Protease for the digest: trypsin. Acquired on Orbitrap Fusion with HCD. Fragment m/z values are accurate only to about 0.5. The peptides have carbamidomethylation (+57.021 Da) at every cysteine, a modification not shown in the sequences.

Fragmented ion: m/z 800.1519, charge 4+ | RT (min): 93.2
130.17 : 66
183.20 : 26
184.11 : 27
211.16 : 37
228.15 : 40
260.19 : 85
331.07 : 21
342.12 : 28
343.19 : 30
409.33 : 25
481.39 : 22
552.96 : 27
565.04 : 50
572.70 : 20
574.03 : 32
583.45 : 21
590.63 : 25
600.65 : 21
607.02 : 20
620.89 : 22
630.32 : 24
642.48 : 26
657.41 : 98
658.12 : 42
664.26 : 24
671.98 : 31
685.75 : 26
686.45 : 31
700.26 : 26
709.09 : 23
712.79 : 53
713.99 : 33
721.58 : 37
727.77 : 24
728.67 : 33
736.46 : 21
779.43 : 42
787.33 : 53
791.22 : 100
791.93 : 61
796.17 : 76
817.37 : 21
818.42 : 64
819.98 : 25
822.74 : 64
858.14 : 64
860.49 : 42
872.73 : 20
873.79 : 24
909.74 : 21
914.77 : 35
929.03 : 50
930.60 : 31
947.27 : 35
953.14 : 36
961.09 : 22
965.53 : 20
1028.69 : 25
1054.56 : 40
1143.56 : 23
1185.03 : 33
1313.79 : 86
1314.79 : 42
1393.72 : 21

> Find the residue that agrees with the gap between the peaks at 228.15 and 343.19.
The gap equals 115.04 and corresponds to aspartate (D), which has a residue mass of 115.03.

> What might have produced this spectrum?
LNDAGVWHYWQIAAMQPEDVAKLDADLK
Posterior probability: 99%
Other possibilities: none found

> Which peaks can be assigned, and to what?
260.19 = y2; 1313.79 = y12; 721.58 = y13++; 787.33 = y14++; 822.74 = y15++; 858.14 = y16++; 572.70 = y16+++; 914.77 = y17++; 929.03 = y24+++; 228.15 = b2; 343.19 = b3; 685.75 = b11++; 657.41 = y12++ or y6-NH3

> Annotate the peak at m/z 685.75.
It is b11++ at m/z 685.75: the first 11 residues (LNDAGVWHYWQ), charge 2+.

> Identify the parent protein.
Small ribosomal subunit protein uS2 (rpsB, A9W4G3), residues 305 to 332.